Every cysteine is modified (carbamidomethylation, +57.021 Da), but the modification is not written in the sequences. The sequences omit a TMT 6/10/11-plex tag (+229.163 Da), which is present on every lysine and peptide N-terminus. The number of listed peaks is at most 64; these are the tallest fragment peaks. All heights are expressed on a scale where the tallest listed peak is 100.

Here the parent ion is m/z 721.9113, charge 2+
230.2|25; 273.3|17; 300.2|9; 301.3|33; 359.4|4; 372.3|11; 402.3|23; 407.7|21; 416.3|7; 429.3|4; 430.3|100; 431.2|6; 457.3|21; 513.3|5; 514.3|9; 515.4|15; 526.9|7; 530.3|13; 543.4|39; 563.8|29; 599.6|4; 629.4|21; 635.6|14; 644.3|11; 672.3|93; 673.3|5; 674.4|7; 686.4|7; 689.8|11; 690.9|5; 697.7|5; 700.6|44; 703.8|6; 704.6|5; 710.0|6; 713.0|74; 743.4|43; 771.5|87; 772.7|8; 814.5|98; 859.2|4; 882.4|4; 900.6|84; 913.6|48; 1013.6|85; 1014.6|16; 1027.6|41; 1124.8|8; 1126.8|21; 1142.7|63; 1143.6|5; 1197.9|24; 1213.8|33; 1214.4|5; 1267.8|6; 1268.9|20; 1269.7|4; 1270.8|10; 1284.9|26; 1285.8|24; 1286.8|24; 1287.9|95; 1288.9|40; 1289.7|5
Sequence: AEIEAAVNVAAR - 0.99
Elemental formula: C59[13C]4H108N17[15N]O20
Precursor error: -0.8 ppm
Matched intensity: 71%
Bond coverage: 11 of 11
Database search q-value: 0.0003
Protein: HECT E3 ubiquitin ligase (PAPYR_11101, A0ABQ8U8Q8)
Residues: 1290-1301
Species: Paratrimastix pyriformis
Precursor neutral mass: 1441.808 Da
Stretches of unproven order: none
Identified fragments: 416.3: y4, 530.3: y5 +N, 629.4: y6 +V, 700.6: y7 +A, 771.5: y8 +A, 900.6: y9 +E, 1013.6: y10 +I, 1142.7: y11 +E, 301.3: b1 +A, 430.3: b2 +E, 543.4: b3 +I, 672.3: b4 +E, 743.4: b5 +A, 814.5: b6 +A, 913.6: b7 +V, 1027.6: b8 +N, 1126.8: b9 +V, 1197.9: b10 +A, 1268.9: b11 +A, 300.2: y3-NH3, 513.3: y5-NH3, 882.4: y9-H2O, 1124.8: y11-H2O, 273.3: a1, 402.3: a2, 515.4: a3, 644.3: a4, 713.0: prec-H2O++, 431.2: b2 M+1, 673.3: b4 M+1, 1014.6: y10 M+1, 1143.6: y11 M+1

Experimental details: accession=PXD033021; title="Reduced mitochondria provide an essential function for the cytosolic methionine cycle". The sample was obtained from Paratrimastix pyriformis. Sample conditions: material: cells; tmt channels: differential centrifugation subcellular fractions (LOPIT). The sample was digested using trypsin. The measurements used Orbitrap Fusion as the mass spectrometer and CID for fragmentation. Fragment tolerance: 0.5 m/z.